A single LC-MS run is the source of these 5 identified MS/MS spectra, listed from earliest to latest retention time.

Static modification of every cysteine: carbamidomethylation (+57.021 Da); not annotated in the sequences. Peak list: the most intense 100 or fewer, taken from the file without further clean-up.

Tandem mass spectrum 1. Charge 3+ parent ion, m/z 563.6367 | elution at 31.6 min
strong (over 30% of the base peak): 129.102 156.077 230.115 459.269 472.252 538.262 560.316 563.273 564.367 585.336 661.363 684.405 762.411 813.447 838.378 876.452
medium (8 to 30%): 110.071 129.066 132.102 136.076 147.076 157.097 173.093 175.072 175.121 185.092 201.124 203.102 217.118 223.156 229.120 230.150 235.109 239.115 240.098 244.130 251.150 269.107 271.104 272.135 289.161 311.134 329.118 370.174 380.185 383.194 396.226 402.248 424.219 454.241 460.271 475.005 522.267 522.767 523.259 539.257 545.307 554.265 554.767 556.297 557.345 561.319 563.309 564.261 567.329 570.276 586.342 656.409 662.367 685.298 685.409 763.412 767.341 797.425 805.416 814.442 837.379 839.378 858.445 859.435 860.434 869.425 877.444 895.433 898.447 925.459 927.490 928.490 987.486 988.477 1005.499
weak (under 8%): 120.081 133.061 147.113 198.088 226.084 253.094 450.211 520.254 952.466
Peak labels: 175.121 -> y1, 289.161 -> y2, 402.248 -> y3, 459.269 -> y4, 560.316 -> y5, 661.363 -> y6, 762.411 -> y7, 876.452 -> y8, 1005.499 -> y9, 472.252 -> b6, 585.336 -> b7, 684.405 -> b8, 813.447 -> b9, 927.490 -> b10, 272.135 -> y2-NH3, 858.445 -> y8-H2O, 859.435 -> y8-NH3, 987.486 -> y9-H2O, 988.477 -> y9-NH3, 120.081 -> b3-H2O++, 454.241 -> b6-H2O, 567.329 -> b7-H2O, 556.297 -> b12-H2O++, 557.345 -> a7, 656.409 -> a8, 129.066 -> int(AG), 185.092 -> int(TT-H2O), 201.124 -> int(VE-CO), 203.102 -> int(TT), 229.120 -> int(VE), 460.271 -> y4 13C, 561.319 -> y5 13C, 586.342 -> b7 13C, 662.367 -> y6 13C, 685.409 -> b8 13C, 763.412 -> y7 13C, 860.434 -> y8-NH3 13C, 928.490 -> b10 13C
Candidate sequences:
1) KAGGGTIVENTTTGINR [near certain]
Formula: C69H121N23O26 | Protein's organism: Danio rerio

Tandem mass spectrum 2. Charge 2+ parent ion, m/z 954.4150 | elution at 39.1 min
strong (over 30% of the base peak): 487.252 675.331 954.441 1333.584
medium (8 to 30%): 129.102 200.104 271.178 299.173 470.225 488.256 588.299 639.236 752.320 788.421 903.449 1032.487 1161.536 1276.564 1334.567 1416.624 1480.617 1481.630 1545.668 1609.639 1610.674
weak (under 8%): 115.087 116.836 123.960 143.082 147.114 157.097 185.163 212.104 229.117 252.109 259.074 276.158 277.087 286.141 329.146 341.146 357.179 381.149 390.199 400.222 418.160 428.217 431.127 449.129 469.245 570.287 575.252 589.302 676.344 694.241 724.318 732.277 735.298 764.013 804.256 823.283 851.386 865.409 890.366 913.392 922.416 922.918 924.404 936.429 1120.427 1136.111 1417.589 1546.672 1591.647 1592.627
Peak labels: 147.114 -> y1, 276.158 -> y2, 390.199 -> y3, 487.252 -> y4, 588.299 -> y5, 675.331 -> y6, 788.421 -> y7, 903.449 -> y8, 1032.487 -> y9, 1161.536 -> y10, 1276.564 -> y11, 1333.584 -> y12, 1480.617 -> y13, 1609.639 -> y14, 143.082 -> b2, 200.104 -> b3, 299.173 -> b4, 428.217 -> b5, 575.252 -> b6, 1120.427 -> b11, 129.102 -> y1-H2O, 469.245 -> y4-H2O, 470.225 -> y4-NH3, 570.287 -> y5-H2O, 1416.624 -> y13-CH4SO, 1545.668 -> y14-CH4SO, 1591.647 -> y14-H2O, 1592.627 -> y14-NH3, 115.087 -> a2, 271.178 -> a4, 400.222 -> a5, 922.416 -> prec-CH4SO++, 157.097 -> int(GV), 212.104 -> int(PN), 259.074 -> int(EM[Oxidation]-H2O), 277.087 -> int(EM[Oxidation]), 286.141 -> int(GVE), 341.146 -> int(PNE), 357.179 -> int(AGVE), 488.256 -> y4 13C, 589.302 -> y5 13C, 922.918 -> prec-CH4SO++ 13C, 1481.630 -> y13 13C, 1546.672 -> y14-CH4SO 13C
Candidate sequences:
1) AAGVEM[Oxidation]GDEEDLSTPNEK [near certain]
Formula: C76H122N20O35S | Protein's organism: Danio rerio

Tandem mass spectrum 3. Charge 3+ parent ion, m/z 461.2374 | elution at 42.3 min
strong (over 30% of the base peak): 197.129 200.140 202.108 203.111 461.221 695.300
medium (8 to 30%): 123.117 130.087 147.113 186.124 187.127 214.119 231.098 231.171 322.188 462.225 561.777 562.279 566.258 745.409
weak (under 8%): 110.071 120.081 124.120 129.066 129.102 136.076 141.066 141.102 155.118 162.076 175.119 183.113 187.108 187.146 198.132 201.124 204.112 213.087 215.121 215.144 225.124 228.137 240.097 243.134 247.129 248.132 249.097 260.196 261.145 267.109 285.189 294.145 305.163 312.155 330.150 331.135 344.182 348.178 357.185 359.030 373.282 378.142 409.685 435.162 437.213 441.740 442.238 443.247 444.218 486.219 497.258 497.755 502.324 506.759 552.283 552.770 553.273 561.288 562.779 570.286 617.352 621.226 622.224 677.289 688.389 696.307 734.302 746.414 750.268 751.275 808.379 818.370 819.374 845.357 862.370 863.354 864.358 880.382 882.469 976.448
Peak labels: 147.113 -> y1, 260.196 -> y2, 373.282 -> y3, 187.146 -> y3++, 502.324 -> y4, 617.352 -> y5, 688.389 -> y6, 745.409 -> y7, 882.469 -> y8, 441.740 -> y8++, 570.286 -> y10++, 243.134 -> b2, 880.382 -> b8, 129.102 -> y1-H2O, 130.087 -> y1-NH3, 497.258 -> y9-H2O++, 561.288 -> y10-H2O++, 561.777 -> y10-NH3++, 225.124 -> b2-H2O, 677.289 -> b6-NH3, 862.370 -> b8-H2O, 863.354 -> b8-NH3, 110.071 -> H immonium, 442.238 -> y8++ 13C, 497.755 -> y9-H2O++ 13C, 562.279 -> y10-NH3++ 13C, 562.779 -> y10-NH3++ 13C2, 746.414 -> y7 13C, 864.358 -> b8-NH3 13C
Candidate sequences:
1) ELQEHGADELLK [near certain]
Formula: C59H96N16O22 | Protein's organism: Danio rerio

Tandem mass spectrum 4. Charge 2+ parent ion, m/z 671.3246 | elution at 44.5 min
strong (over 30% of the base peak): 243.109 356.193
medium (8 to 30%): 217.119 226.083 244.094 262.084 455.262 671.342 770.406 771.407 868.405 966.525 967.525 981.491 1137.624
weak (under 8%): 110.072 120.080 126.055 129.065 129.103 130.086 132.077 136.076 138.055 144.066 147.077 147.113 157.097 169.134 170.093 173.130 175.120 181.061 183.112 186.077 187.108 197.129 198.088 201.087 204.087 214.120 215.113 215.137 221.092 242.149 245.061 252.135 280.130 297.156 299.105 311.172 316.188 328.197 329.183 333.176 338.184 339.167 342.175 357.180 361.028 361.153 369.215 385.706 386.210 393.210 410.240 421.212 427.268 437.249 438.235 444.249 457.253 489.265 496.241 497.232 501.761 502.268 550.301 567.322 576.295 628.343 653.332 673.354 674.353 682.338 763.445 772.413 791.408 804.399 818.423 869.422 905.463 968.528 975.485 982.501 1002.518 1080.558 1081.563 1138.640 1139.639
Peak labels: 147.113 -> y1, 333.176 -> y3, 496.241 -> y4, 682.338 -> y6, 868.405 -> y8, 981.491 -> y9, 1080.558 -> y10, 262.084 -> b2, 361.153 -> b3, 129.103 -> y1-H2O, 130.086 -> y1-NH3, 198.088 -> b2-CH4SO, 245.061 -> b2-NH3, 297.156 -> b3-CH4SO, 410.240 -> b4-CH4SO, 136.076 -> Y immonium, 982.501 -> y9 13C, 1081.563 -> y10 13C
Candidate sequences:
1) NM[Oxidation]VIGESVYGEK [very likely]
Formula: C57H92N14O21S | Protein's organism: Danio rerio

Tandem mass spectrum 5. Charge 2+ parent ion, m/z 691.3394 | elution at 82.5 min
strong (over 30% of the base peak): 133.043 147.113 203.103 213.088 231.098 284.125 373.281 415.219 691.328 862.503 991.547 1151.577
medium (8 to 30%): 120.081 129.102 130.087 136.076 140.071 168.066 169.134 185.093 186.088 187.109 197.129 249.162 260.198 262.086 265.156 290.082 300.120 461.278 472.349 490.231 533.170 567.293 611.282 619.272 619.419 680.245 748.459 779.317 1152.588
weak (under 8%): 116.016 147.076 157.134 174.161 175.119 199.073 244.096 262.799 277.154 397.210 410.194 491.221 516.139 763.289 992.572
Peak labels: 147.113 -> y1, 260.198 -> y2, 373.281 -> y3, 472.349 -> y4, 619.419 -> y5, 748.459 -> y6, 862.503 -> y7, 991.547 -> y8, 1151.577 -> y9, 231.098 -> b2, 129.102 -> y1-H2O, 130.087 -> y1-NH3, 213.088 -> b2-H2O, 203.103 -> a2, 262.086 -> int(EC-CO), 290.082 -> int(EC), 490.231 -> int(NEFV), 533.170 -> int(ECEN), 120.081 -> F immonium, 133.043 -> C(cam) immonium, 1152.588 -> y9 13C
Candidate sequences:
1) TECENEFVLIK [near certain]
Formula: C60H96N14O21S | Protein's organism: Danio rerio

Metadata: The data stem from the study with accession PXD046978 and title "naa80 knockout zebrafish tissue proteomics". Sample organism: Danio rerio. Tissue lysis in NP-40 buffer, reduction/alkylation, protein aggregation capture on magnetic beads, trypsin/LysC digestion, C18 desalting; nanoLC 50 cm C18, 195 min gradient, Orbitrap Exploris 480 DDA Top15 HCD. The peptides come from proteins digested with trypsin. Instrument used: Orbitrap Exploris 480. Fragmentation used: HCD.